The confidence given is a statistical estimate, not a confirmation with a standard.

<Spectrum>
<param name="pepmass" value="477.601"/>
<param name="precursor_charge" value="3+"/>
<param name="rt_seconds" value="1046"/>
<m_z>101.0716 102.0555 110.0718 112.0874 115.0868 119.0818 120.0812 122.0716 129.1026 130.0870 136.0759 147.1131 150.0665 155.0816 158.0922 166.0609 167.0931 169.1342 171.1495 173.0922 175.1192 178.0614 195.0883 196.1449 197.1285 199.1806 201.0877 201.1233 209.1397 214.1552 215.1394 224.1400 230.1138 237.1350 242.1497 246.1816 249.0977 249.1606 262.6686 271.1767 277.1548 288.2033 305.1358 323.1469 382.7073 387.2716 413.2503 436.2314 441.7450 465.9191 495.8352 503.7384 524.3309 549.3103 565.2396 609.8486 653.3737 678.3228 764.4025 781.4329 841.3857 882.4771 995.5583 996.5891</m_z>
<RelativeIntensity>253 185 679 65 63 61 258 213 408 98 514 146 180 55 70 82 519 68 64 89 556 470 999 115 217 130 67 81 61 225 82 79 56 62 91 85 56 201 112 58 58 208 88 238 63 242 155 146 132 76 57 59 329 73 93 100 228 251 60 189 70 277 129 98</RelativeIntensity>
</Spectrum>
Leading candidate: GHQLLTQEHVLR (99%)
Cleavages seen: 10 of 11
Annotation: 195.0883 (b2), 110.0718 (imm(H)), 175.1192 (y1), 167.0931 (a2), 524.3309 (y4), 882.4771 (y7), 101.0716 (imm(Q)), 387.2716 (y3), 323.1469 (b3), 653.3737 (y5), 214.1552 (QL-CO internal), 197.1285 (LT-H2O internal), 288.2033 (y2), 781.4329 (y6), 102.0555 (imm(E)), 436.2314 (b4), 441.7450 (y7++), 995.5583 (y8), 262.6686 (y4++), 609.8486 (y10-H2O++), 242.1497 (QL internal), 305.1358 (b3-H2O), 215.1394 (LT internal), 549.3103 (b5), 158.0922 (y1-NH3), 112.0874 (imm(R-NH3)), 382.7073 (y6-NH3++), 237.1350 (HV internal), 209.1397 (HV-CO internal), 764.4025 (y6-NH3), 271.1767 (y2-NH3), 230.1138 (TQ internal)

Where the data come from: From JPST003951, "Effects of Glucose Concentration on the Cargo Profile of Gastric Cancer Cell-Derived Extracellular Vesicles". The sample comes from Mus musculus. Proteins were cut into peptides with trypsin. Instrument: Q Exactive.